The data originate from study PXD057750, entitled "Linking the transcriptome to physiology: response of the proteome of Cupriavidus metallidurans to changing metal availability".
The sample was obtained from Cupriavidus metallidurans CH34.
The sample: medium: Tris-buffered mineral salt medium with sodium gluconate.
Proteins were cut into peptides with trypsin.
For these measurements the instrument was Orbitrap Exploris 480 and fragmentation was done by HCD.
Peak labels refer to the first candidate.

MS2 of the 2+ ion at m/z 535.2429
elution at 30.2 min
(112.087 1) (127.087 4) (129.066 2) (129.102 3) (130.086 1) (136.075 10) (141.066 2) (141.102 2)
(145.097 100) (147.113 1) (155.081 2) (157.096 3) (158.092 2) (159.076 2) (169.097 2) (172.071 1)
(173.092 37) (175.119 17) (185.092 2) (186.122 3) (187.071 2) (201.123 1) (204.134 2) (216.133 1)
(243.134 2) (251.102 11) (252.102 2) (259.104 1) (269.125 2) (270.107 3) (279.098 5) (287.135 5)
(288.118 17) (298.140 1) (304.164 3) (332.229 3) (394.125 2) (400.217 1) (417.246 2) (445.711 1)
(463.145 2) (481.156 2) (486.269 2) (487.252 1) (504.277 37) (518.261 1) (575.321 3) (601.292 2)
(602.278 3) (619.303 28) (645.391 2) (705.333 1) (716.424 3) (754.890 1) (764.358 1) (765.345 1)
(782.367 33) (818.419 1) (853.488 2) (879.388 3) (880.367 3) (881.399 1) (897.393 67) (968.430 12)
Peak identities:
| m/z | ion |
|---|---|
| 175.119 | y1 |
| 304.164 | y2 |
| 417.246 | y3 |
| 504.277 | y4 |
| 619.303 | y5 |
| 782.367 | y6 |
| 897.393 | y7 |
| 968.430 | y8 |
| 173.092 | b2 |
| 288.118 | b3 |
| 158.092 | y1-NH3 |
| 287.135 | y2-NH3 |
| 400.217 | y3-NH3 |
| 486.269 | y4-H2O |
| 487.252 | y4-NH3 |
| 601.292 | y5-H2O |
| 602.278 | y5-NH3 |
| 764.358 | y6-H2O |
| 765.345 | y6-NH3 |
| 879.388 | y7-H2O |
| 880.367 | y7-NH3 |
| 155.081 | b2-H2O |
| 270.107 | b3-H2O |
| 145.097 | a2 |
| 159.076 | internal AD-CO |
| 187.071 | internal AD |
| 201.123 | internal SL |
| 243.134 | internal LE |
| 251.102 | internal DY-CO |
| 279.098 | internal DY |
| 394.125 | internal DYD |
| 481.156 | internal DYDS |
| 112.087 | imm(R-NH3) |
| 136.075 | imm(Y) |
Suggested sequence: TADYDSLER [very strong]
Chemical formula: C44H68N12O19
Calculated mass: 1068.4724 Da
Error: -1.0 ppm
Share of listed intensity explained: 87%
Backbone bonds with an ion: 8 of 8
From protein: Carboxypeptidase G2 (CPDG2) (Rmet_0024, Q1LSG6)
Neutral mass: 1068.471 Da